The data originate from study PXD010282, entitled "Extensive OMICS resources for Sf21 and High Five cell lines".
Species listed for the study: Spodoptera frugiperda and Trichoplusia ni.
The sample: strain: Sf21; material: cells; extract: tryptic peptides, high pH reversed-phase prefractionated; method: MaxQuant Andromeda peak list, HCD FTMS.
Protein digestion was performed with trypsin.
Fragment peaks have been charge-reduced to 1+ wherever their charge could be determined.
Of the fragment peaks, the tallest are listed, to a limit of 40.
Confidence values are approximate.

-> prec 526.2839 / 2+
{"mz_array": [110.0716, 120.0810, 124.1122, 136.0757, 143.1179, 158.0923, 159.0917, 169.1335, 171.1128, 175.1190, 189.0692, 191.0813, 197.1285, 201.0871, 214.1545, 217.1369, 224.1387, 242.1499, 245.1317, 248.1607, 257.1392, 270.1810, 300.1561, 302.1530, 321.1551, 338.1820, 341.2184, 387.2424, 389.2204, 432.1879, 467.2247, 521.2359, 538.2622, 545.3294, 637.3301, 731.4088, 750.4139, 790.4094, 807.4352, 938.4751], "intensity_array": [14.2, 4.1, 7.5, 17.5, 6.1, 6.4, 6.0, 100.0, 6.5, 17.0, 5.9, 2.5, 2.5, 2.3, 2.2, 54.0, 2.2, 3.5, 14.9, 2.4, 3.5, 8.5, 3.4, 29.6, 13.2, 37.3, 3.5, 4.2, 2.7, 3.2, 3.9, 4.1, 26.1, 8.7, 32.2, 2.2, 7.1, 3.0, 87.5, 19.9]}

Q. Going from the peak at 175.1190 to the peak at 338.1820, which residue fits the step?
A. Observed 163.0630, residue mass 163.0633, matched to tyrosine (Y).

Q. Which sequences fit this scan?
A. LMGLVAEYR
Assignment confidence: confident

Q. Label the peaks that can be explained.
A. 807.4352 (y_7); 217.1369 (a_2); 338.1820 (y_2); 637.3301 (y_5); 302.1530 (b_3); 538.2622 (y_4); 938.4751 (y_8); 136.0757 (Imm-Y); 175.1190 (y_1); 245.1317 (b_2); 321.1551 (y_2-NH3); 270.1810 (int. GLV); 750.4139 (y_6); 171.1128 (int. GL); 158.0923 (y_1-NH3); 143.1179 (int. GL-CO); 189.0692 (int. MG); 521.2359 (y_4-NH3); 467.2247 (y_3); 341.2184 (int. GLVA); 300.1561 (int. VAE); 790.4094 (y_7-NH3); 201.0871 (int. AE)

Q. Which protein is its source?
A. Staphylococcal nuclease domain-containing protein 1 (SFRICE_007818, A0A2H1W6B7, Spodoptera frugiperda), residues 855 to 863 (not unique: other genes encoding it, 1).

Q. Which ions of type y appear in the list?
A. y1, y2, y3, y4, y5, y6, y7 and y8.

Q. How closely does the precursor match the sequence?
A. The calculated m/z equals 526.2839; accordingly, the error equals 0.0 ppm.

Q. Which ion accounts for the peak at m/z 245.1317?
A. The peak at m/z 245.1317 is b_2: the first 2 residues (LM), charge 1+.